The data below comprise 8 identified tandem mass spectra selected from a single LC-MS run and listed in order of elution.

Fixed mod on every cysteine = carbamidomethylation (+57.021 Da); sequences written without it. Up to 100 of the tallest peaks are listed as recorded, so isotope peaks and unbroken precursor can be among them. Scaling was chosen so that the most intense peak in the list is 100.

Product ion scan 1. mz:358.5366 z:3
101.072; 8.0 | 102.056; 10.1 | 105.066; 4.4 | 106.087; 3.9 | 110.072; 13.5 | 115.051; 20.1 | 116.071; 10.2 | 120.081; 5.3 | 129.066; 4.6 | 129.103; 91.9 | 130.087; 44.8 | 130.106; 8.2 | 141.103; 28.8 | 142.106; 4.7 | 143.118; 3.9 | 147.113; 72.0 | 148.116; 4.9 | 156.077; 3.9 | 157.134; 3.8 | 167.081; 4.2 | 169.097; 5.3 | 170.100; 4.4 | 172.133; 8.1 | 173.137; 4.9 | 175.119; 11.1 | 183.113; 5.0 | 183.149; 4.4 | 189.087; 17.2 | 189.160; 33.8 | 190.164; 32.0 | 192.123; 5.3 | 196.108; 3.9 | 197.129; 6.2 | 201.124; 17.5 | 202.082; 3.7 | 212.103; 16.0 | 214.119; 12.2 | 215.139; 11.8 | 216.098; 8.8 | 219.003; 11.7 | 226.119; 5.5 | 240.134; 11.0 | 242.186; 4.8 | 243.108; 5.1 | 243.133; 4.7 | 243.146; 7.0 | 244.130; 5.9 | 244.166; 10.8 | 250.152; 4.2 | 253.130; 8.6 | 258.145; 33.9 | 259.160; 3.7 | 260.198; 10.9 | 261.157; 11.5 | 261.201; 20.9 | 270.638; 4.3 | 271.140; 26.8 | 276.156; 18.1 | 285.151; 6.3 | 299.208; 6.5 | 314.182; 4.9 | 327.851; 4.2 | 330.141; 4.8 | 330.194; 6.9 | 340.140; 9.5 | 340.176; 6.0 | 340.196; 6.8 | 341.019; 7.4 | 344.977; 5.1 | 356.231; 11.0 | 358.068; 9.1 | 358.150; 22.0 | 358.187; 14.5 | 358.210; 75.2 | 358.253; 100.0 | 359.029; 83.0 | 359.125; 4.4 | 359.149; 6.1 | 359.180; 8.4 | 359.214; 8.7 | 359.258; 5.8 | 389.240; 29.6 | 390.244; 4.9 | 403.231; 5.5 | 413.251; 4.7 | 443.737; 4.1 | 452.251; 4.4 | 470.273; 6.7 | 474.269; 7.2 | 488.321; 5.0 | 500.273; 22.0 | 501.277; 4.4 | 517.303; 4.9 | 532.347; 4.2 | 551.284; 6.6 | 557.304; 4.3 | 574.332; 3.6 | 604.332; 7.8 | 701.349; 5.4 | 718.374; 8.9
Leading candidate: LK(+114.04)NSQLEK
Certainty: near certain
Calculated mass: 1072.5877 Da | Matched intensity: 31% | Bonds covered: 6 of 7 | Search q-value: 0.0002
What each peak is:
- 147.113: y1
- 276.156: y2
- 389.240: y3
- 517.303: y4
- 604.332: y5
- 718.374: y6
- 356.231: b2
- 470.273: b3
- 557.304: b4
- 129.103: y1-H2O
- 130.087: y1-NH3
- 258.145: y2-H2O
- 500.273: y4-NH3
- 250.152: y4-H2O(2+)
- 701.349: y6-NH3
- 330.141: internal NSQ
- 101.072: Imm-Q
- 102.056: Imm-E
- 130.106: y1-H2O 13C
- 148.116: y1 13C
- 390.244: y3 13C
- 501.277: y4-NH3 13C

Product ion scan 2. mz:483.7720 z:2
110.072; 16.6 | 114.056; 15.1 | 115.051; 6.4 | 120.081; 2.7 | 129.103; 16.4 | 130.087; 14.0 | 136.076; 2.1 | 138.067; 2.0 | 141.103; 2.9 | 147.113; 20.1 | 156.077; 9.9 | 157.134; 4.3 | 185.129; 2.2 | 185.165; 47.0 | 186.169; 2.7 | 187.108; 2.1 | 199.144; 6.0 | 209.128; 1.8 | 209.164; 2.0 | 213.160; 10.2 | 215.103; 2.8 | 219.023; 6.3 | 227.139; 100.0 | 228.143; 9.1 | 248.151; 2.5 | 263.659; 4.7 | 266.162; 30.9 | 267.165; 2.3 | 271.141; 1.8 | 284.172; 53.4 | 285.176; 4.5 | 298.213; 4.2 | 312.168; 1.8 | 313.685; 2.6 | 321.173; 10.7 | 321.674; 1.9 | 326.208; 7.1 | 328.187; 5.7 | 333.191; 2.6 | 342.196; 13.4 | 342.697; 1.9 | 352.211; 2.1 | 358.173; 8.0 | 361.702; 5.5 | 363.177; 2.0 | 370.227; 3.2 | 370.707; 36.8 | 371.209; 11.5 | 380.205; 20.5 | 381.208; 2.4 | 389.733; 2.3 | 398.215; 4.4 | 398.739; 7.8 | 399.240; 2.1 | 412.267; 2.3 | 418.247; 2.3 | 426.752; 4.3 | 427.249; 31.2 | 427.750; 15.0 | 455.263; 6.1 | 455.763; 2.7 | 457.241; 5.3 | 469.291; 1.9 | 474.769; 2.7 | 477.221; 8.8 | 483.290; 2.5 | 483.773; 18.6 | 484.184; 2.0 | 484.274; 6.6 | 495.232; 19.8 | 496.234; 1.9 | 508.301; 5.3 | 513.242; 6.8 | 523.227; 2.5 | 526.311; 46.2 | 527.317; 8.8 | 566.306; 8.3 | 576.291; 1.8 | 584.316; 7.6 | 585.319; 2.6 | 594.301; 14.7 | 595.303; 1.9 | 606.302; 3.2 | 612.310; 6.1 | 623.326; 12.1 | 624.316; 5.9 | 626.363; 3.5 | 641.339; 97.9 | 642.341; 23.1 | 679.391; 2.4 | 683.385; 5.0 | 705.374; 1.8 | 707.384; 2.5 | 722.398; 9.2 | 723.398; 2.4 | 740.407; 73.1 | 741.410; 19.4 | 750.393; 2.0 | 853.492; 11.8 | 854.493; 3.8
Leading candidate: (+42.01)-ALVDK(+114.04)HK
Certainty: near certain
Calculated mass: 965.5294 Da | Matched intensity: 84% | Bonds covered: 6 of 6 | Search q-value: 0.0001
What each peak is:
- 147.113: y1
- 284.172: y2
- 526.311: y3
- 641.339: y4
- 321.173: y4(2+)
- 740.407: y5
- 370.707: y5(2+)
- 853.492: y6
- 427.249: y6(2+)
- 114.056: b1
- 227.139: b2
- 326.208: b3
- 129.103: y1-H2O
- 130.087: y1-NH3
- 266.162: y2-H2O
- 508.301: y3-H2O
- 623.326: y4-H2O
- 624.316: y4-NH3
- 312.168: y4-H2O(2+)
- 722.398: y5-H2O
- 361.702: y5-H2O(2+)
- 418.247: y6-H2O(2+)
- 209.128: b2-H2O
- 199.144: a2
- 298.213: a3
- 474.769: p-H2O(2+)
- 483.773: p(2+)
- 185.165: internal LV-CO
- 187.108: internal VD-CO
- 213.160: internal LV
- 215.103: internal VD
- 328.187: internal LVD
- 352.211: internal K(+114.04)H-CO
- 358.173: internal DK(+114.04)
- 380.205: internal K(+114.04)H
- 457.241: internal VDK(+114.04)
- 495.232: internal DK(+114.04)H
- 594.301: internal VDK(+114.04)H
- 110.072: Imm-H
- 186.169: internal LV-CO 13C
- 228.143: b2 13C
- 267.165: y2-H2O 13C
- 285.176: y2 13C
- 321.674: y4(2+) 13C
- 371.209: y5(2+) 13C
- 381.208: internal K(+114.04)H 13C
- 427.750: y6(2+) 13C
- 484.274: p(2+) 13C
- 496.234: internal DK(+114.04)H 13C
- 527.317: y3 13C
- 595.303: internal VDK(+114.04)H 13C
- 642.341: y4 13C
- 723.398: y5-H2O 13C
- 741.410: y5 13C
- 854.493: y6 13C

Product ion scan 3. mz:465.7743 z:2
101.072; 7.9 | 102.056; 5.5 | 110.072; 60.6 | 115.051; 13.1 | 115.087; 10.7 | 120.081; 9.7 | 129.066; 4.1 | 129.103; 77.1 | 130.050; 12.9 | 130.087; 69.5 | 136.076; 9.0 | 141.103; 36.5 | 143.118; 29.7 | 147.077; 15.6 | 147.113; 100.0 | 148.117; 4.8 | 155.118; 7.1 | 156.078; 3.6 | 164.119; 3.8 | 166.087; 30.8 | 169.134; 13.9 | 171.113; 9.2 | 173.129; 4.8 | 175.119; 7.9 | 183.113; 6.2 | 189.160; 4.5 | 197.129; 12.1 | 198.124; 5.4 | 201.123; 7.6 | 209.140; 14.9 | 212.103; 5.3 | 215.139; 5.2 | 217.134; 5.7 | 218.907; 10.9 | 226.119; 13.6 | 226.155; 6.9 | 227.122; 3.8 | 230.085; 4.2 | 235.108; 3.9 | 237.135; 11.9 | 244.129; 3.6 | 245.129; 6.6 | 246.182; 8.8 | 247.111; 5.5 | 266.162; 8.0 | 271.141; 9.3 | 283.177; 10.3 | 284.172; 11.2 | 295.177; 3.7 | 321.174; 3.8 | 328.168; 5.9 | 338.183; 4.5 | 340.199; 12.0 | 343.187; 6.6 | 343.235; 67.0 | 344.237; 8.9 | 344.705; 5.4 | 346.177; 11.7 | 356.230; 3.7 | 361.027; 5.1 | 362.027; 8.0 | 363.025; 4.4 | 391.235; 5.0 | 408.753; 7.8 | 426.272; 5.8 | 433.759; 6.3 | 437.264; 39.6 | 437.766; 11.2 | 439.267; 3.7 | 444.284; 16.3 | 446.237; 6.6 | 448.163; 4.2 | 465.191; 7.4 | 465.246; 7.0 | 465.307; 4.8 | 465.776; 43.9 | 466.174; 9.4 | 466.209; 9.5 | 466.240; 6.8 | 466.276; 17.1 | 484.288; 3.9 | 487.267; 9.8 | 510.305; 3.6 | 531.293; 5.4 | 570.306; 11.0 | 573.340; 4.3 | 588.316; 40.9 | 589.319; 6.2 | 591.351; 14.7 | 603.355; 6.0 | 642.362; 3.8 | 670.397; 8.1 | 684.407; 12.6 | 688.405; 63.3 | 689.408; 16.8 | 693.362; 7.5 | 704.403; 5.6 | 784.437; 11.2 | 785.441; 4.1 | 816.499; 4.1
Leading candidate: K(+114.04)PFTPVK
Certainty: near certain
Calculated mass: 929.5335 Da | Matched intensity: 48% | Bonds covered: 6 of 6 | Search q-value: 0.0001
What each peak is:
- 147.113: y1
- 246.182: y2
- 343.235: y3
- 444.284: y4
- 591.351: y5
- 688.405: y6
- 344.705: y6(2+)
- 340.199: b2
- 487.267: b3
- 588.316: b4
- 343.187: b5(2+)
- 784.437: b6
- 129.103: y1-H2O
- 130.087: y1-NH3
- 426.272: y4-H2O
- 573.340: y5-H2O
- 670.397: y6-H2O
- 570.306: b4-H2O
- 465.776: p(2+)
- 328.168: internal PFT-H2O
- 346.177: internal PFT
- 120.081: Imm-F
- 148.117: y1 13C
- 344.237: y3 13C
- 589.319: b4 13C
- 689.408: y6 13C
- 785.441: b6 13C

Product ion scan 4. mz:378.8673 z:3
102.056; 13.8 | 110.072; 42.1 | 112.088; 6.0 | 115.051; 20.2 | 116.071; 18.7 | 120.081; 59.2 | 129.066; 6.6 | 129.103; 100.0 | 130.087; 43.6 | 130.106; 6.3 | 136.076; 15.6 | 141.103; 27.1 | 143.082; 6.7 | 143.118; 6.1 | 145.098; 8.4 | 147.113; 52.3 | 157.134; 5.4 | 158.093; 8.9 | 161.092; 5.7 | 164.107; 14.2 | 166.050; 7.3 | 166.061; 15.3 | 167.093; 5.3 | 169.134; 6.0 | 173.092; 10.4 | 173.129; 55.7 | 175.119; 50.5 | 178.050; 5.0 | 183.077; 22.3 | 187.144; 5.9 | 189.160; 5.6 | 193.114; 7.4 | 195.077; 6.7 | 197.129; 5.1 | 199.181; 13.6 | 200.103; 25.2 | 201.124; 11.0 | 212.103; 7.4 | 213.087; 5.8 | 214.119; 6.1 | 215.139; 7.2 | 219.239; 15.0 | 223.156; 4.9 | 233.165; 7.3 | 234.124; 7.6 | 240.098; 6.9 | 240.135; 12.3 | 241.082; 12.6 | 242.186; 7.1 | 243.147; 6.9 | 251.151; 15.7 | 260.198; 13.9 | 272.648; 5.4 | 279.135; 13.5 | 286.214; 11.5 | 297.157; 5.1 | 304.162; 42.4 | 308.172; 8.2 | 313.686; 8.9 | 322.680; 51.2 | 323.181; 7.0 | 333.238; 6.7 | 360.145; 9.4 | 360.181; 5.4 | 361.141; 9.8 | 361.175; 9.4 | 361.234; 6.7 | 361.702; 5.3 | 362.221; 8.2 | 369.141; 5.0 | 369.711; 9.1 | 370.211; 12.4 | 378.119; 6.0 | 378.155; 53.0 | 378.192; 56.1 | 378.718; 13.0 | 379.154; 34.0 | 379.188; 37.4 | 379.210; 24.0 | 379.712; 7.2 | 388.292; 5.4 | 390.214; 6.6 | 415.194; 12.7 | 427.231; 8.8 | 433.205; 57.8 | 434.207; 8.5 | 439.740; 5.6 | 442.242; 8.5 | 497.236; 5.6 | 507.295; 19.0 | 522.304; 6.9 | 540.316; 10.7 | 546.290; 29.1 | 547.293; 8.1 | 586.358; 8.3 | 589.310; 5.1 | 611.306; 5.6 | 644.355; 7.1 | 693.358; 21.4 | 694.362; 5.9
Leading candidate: AQK(+114.04)FLEER
Certainty: near certain
Calculated mass: 1133.5829 Da | Matched intensity: 24% | Bonds covered: 6 of 7 | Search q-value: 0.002
What each peak is:
- 175.119: y1
- 304.162: y2
- 433.205: y3
- 546.290: y4
- 693.358: y5
- 200.103: b2
- 442.242: b3
- 589.310: b4
- 158.093: y1-NH3
- 415.194: y3-H2O
- 183.077: b2-NH3
- 102.056: Imm-E
- 112.088: Imm-R-NH3
- 120.081: Imm-F
- 434.207: y3 13C
- 547.293: y4 13C
- 694.362: y5 13C

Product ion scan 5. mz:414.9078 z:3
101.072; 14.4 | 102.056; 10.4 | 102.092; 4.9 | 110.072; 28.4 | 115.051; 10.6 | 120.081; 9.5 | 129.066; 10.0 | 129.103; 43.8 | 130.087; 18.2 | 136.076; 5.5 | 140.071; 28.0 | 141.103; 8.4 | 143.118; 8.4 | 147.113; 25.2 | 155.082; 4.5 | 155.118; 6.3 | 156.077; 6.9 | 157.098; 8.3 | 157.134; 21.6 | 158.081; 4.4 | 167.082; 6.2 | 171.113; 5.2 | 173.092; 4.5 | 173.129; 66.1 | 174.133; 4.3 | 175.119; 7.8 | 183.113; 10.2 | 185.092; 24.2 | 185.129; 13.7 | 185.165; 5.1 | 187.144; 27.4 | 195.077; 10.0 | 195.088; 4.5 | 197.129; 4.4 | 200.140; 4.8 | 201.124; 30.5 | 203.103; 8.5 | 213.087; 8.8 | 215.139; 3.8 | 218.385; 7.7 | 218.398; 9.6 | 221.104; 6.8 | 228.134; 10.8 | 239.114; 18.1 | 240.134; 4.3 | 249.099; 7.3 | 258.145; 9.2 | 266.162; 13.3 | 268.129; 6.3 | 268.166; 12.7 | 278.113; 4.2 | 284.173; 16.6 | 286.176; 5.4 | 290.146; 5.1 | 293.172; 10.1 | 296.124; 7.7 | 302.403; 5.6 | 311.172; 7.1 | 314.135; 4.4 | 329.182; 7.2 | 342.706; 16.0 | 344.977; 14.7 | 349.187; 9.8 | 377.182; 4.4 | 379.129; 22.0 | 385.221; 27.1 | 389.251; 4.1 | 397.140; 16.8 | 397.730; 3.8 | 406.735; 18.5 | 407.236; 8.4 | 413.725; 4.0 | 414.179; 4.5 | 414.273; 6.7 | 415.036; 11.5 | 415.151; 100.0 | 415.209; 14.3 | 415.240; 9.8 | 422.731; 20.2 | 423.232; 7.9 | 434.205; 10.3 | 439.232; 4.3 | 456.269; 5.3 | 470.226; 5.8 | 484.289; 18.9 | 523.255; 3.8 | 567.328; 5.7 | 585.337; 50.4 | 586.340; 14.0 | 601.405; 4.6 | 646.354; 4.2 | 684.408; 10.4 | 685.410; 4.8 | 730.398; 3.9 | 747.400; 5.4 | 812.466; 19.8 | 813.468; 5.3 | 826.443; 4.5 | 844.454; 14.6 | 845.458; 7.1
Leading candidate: LATLPTK(+114.04)EQK
Certainty: very likely
Calculated mass: 1241.6980 Da | Matched intensity: 19% | Bonds covered: 6 of 9 | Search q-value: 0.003
What each peak is:
- 147.113: y1
- 646.354: y4
- 747.400: y5
- 844.454: y6
- 422.731: y6(2+)
- 185.129: b2
- 286.176: b3
- 129.103: y1-H2O
- 130.087: y1-NH3
- 258.145: y2-NH3
- 826.443: y6-H2O
- 268.166: b3-H2O
- 157.134: a2
- 101.072: Imm-Q
- 102.056: Imm-E
- 423.232: y6(2+) 13C
- 845.458: y6 13C

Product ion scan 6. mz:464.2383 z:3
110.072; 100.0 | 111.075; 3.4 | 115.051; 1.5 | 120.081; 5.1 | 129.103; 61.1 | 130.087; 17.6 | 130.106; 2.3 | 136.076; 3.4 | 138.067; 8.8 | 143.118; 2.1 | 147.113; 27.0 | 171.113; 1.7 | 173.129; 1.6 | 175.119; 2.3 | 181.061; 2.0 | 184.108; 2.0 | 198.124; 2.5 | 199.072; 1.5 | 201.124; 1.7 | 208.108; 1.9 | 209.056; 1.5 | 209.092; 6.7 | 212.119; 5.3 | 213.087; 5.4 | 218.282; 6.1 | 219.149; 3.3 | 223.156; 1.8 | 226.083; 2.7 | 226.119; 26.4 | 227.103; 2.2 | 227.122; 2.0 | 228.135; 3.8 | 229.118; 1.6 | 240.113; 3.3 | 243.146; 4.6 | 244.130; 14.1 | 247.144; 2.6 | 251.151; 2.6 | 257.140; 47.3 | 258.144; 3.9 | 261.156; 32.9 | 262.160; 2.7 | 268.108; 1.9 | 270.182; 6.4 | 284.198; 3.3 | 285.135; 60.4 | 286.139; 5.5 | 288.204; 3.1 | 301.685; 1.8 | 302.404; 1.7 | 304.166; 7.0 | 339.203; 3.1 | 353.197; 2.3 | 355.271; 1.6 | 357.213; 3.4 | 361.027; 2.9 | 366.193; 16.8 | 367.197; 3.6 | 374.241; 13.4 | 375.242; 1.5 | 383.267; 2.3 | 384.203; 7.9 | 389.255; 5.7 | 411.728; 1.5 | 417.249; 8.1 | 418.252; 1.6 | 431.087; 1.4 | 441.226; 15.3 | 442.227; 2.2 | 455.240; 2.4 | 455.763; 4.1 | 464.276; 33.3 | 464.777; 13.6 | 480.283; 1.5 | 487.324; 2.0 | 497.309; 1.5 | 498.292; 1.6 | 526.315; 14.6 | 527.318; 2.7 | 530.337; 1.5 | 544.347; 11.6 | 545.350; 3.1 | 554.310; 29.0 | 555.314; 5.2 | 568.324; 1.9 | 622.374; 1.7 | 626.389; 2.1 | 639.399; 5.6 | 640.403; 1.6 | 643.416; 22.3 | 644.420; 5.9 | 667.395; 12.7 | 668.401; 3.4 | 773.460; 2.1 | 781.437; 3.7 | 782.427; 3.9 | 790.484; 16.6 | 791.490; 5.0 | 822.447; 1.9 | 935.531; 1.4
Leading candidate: ENPDIYK(+114.04)ELR
Certainty: very likely
Calculated mass: 1389.6888 Da | Matched intensity: 3% | Bonds covered: 5 of 9 | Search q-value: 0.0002
What each peak is:
- 175.119: y1
- 288.204: y2
- 417.249: y3
- 822.447: y5
- 411.728: y5(2+)
- 935.531: y6
- 226.083: b2-H2O
- 136.076: Imm-Y
- 418.252: y3 13C
Further peaks fit a co-eluting peptide: HFVGILNK [z=2] - y1 147.113, y2 261.156, b2 285.135, y3 374.241, b3 384.203, b4 441.226, y4 487.324, y5 544.347, b5 554.310, y6 643.416, b6 667.395, b7 781.437, y7 790.484

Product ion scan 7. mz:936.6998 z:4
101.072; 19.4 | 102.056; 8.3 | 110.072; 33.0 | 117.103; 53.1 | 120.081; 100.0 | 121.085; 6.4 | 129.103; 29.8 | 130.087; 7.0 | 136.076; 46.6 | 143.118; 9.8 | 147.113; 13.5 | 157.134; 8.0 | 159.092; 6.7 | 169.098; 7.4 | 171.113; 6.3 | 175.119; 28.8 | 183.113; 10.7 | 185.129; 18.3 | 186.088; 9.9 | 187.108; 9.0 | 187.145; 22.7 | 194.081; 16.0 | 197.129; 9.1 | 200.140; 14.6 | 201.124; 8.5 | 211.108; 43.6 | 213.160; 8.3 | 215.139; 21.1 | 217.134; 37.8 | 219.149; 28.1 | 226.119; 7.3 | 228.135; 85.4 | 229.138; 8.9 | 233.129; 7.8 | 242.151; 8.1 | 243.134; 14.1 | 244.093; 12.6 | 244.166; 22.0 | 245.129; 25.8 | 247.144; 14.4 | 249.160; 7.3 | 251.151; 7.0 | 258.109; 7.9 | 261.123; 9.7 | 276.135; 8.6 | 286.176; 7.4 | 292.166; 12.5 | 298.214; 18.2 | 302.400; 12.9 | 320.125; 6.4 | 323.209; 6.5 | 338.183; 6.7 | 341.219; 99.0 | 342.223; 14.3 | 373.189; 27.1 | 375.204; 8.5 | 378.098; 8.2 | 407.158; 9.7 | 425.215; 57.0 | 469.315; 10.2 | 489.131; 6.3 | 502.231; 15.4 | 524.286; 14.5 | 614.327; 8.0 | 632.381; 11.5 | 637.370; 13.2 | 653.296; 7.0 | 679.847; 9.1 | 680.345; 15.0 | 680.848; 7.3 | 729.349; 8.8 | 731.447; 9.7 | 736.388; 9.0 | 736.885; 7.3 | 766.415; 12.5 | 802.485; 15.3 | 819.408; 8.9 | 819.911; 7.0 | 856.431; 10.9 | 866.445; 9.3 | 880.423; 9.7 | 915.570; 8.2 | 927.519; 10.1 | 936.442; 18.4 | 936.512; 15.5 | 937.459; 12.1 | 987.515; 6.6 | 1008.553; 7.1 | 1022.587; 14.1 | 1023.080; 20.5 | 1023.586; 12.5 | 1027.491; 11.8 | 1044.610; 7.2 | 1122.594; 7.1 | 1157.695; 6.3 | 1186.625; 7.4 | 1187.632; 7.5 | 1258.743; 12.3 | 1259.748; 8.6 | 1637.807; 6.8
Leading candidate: VFDQYLNFITLEDDM(+15.99)FVLCNQNK(+114.04)ELVSYR
Certainty: very likely
Calculated mass: 3742.7647 Da | Matched intensity: 30% | Bonds covered: 13 of 28 | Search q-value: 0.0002
What each peak is:
- 175.119: y1
- 338.183: y2
- 425.215: y3
- 524.286: y4
- 637.370: y5
- 766.415: y6
- 1008.553: y7
- 1122.594: y8
- 1637.807: y12
- 819.408: y12(2+)
- 247.144: b2
- 653.296: b5
- 880.423: b7
- 1027.491: b8
- 219.149: a2
- 373.189: internal VLC
- 375.204: internal LNF
- 378.098: internal DDM(+15.99)
- 407.158: internal DQY
- 101.072: Imm-Q
- 102.056: Imm-E
- 120.081: Imm-F
- 136.076: Imm-Y
- 121.085: Imm-F 13C
- 819.911: y12(2+) 13C

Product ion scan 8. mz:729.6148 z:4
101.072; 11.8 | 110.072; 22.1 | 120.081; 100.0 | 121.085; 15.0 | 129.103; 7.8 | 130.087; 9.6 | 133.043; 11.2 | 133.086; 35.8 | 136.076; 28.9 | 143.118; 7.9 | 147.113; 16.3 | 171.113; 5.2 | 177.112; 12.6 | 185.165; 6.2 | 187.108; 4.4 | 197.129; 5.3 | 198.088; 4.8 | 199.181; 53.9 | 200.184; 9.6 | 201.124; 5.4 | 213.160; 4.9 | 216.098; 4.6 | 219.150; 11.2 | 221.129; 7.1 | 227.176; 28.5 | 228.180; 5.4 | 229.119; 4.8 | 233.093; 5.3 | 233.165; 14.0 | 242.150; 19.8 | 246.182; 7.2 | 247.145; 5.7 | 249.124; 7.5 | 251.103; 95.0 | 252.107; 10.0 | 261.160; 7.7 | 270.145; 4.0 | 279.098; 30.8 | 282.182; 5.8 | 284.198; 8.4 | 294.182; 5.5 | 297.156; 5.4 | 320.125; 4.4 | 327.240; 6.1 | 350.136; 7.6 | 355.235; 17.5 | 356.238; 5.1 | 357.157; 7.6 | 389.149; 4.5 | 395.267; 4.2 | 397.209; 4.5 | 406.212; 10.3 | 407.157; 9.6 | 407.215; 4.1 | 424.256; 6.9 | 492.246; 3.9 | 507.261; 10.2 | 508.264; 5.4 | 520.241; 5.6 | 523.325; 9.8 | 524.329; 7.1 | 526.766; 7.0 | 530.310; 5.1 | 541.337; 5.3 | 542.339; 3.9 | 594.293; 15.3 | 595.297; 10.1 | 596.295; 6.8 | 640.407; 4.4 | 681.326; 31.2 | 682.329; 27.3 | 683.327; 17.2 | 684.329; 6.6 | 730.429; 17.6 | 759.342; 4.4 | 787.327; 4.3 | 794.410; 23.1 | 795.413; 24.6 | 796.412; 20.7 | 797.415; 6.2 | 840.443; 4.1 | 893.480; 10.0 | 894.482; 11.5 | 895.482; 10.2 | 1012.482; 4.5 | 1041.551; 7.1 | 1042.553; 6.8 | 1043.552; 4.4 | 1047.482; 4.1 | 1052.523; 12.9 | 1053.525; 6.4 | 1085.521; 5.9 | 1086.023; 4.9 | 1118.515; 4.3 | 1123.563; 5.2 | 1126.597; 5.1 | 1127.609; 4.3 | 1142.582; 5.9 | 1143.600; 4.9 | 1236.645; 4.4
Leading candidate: DYAGLILFLEEDHYLAPDFYHVFK
Certainty: near certain
Calculated mass: 2914.4218 Da | Matched intensity: 45% | Bonds covered: 14 of 23 | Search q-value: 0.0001
What each peak is:
- 147.113: y1
- 294.182: y2
- 197.129: y3(2+)
- 530.310: y4
- 840.443: y6
- 1052.523: y8
- 526.766: y8(2+)
- 1123.563: y9
- 1236.645: y10
- 1085.521: y17(2+)
- 279.098: b2
- 350.136: b3
- 407.157: b4
- 520.241: b5
- 893.480: b8
- 129.103: y1-H2O
- 130.087: y1-NH3
- 389.149: b4-H2O
- 251.103: a2
- 492.246: a5
- 143.118: internal GL-CO
- 171.113: internal GL
- 219.150: internal VF-CO
- 233.165: internal LF-CO
- 242.150: internal AGL
- 247.145: internal VF
- 261.160: internal LF
- 282.182: internal LAP
- 284.198: internal GLI
- 397.209: internal LAPD
- 110.072: Imm-H
- 120.081: Imm-F
- 136.076: Imm-Y
- 121.085: Imm-F 13C
- 252.107: a2 13C
- 1053.525: y8 13C
- 1086.023: y17(2+) 13C
Further peaks fit a co-eluting peptide: LIQSVVECLTFVLSSTCVK [z=3] - b2 227.176, y2 246.182, b3 355.235, y3 406.212, y4 507.261, b5 541.337, y5 594.293, b6 640.407, y6 681.326, y7 794.410

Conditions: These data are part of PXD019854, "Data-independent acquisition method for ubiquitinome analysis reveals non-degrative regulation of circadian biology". The specimen is from Homo sapiens. Conditions of this sample: strain: U2OS; material: cells; treatment: MG132 (proteasome inhibitor); dose: 10 µM; time: 4 h; medium: DMEM with 10% fetal bovine serum; extract: diGly (K-ε-GG) antibody enrichment; fraction: pool P1. enzyme=trypsin. Fragmentation was carried out by HCD, with Q Exactive as the instrument.